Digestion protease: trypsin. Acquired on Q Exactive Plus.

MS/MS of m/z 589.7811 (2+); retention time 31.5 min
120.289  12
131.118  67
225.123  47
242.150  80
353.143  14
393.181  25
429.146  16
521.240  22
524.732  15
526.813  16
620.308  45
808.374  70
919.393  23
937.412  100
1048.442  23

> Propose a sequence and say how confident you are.
IQEGMVQMDK, 0.99

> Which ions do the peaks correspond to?
225.123 b2-17
242.150 b2
393.181 y3
521.240 y4
620.308 y5
808.374 y7
937.412 y8
1048.442 y9-17

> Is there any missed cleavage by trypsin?
Zero.